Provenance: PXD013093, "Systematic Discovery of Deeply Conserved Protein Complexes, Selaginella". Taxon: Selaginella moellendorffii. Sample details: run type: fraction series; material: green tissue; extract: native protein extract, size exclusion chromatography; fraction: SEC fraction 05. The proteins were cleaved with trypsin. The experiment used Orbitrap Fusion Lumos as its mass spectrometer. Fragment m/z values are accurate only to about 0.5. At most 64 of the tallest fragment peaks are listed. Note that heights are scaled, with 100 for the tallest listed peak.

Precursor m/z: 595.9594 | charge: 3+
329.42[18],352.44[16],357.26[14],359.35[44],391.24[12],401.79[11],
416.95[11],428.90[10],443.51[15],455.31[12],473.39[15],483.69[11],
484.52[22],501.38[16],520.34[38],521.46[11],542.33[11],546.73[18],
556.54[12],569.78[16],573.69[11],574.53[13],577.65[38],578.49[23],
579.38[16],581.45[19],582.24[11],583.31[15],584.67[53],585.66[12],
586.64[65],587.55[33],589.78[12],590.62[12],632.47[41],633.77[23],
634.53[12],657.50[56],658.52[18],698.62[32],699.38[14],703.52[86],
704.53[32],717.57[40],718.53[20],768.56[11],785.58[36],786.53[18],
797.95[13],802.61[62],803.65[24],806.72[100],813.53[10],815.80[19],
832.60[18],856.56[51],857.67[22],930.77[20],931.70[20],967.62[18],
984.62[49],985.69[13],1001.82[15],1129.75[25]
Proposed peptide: RAEFQAVQAQHETDR
Posterior probability: 0.99
Lower-ranked matches: n/a
Modified residues: none
Chemical formula: C74H116N26O26
Theoretical neutral mass: 1784.8554 Da
Precursor error: +0.5 ppm
Intensity explained: 56%
Peak identities:
352.44  b6++
357.26  b3
391.24  y3
401.79  b7++
428.90  y7++
501.38  b9++
520.34  y4
521.46  y4 isotope
542.33  y9++
556.54  b10-H2O++
632.47  b5
657.50  y5
658.52  y5 isotope
698.62  b12++
703.52  b6
704.53  b6 isotope
785.58  y6
786.53  y6 isotope
802.61  b7
803.65  b7 isotope
806.72  b14++
815.80  y14++
856.56  y7
857.67  y7 isotope
930.77  b8
967.62  y8-NH3
984.62  y8
985.69  y8 isotope
1001.82  b9
1129.75  b10